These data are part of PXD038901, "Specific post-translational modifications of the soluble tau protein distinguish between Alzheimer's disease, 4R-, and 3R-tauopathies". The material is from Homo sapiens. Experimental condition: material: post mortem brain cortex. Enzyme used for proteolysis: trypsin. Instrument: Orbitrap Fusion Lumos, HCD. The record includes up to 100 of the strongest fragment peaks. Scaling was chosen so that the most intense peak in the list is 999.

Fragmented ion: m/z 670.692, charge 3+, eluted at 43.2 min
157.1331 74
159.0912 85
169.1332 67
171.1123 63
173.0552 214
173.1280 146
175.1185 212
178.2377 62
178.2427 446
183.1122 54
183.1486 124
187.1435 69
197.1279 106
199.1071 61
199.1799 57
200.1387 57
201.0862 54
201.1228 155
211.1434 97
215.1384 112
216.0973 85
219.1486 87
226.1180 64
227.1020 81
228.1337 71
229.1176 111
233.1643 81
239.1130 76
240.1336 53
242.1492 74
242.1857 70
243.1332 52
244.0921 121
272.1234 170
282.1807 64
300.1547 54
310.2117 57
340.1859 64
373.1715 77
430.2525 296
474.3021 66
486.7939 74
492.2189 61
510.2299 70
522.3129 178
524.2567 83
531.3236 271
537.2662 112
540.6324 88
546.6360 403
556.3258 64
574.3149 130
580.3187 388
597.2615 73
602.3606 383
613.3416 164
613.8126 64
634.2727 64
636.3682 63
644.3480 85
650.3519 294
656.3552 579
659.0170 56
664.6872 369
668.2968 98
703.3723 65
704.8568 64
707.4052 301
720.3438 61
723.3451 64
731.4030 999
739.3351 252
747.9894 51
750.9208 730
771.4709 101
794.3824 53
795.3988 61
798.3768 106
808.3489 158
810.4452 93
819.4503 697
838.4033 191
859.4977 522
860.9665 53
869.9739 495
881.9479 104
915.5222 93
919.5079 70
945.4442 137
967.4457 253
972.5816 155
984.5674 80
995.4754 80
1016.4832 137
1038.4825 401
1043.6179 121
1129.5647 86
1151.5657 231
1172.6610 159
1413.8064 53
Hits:
- (carb)-EVTHSAAVEALKEAGSIVR (85%)
PTMs: carbamylation on the N-terminus; Chemical formula: C85H144N26O30; Calculated mass: 2009.0542 Da; Backbone bonds with an ion: 16 of 18; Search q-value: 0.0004; From protein: Disks large homolog 4 (DLG4, P78352); Protein positions: 127-145; Organism: Homo sapiens; Observed mass: 2009.054 Da; Residues the ladder does not order: S16-V18
Identified fragments: 171.1123 is internal AV, 173.0552 is b1, 173.1280 is internal VT-CO, 175.1185 is y1, 183.1122 is internal VT-H2O, 201.0862 is internal EA, 201.1228 is internal VT, 216.0973 is internal AGS, 229.1176 is internal VE, 239.1130 is internal TH, 242.1492 is internal AAV, 242.1857 is internal LK, 272.1234 is b2, 300.1547 is internal AVE, 373.1715 is b3, 430.2525 is y8++, 474.3021 is y4, 486.7939 is y9++, 492.2189 is b4-H2O, 510.2299 is b4, 522.3129 is y10++, 531.3236 is y5, 546.6360 is y16+++, 580.3187 is y17+++, 597.2615 is b5, 602.3606 is y6, 613.3416 is y18+++, 636.3682 is y12++, 664.6872 is precursor-H2O+++, 668.2968 is b6, 704.8568 is b13++, 707.4052 is y14++, 731.4030 is y7, 739.3351 is b7, 750.9208 is y15++, 810.4452 is y16-H2O++, 819.4503 is y16++, 838.4033 is b8, 859.4977 is y8, 860.9665 is y17-H2O++, 869.9739 is y17++, 919.5079 is y18++, 967.4457 is b9, 972.5816 is y9, 1038.4825 is b10, 1043.6179 is y10, 1151.5657 is b11, 1172.6610 is y11, 1413.8064 is y14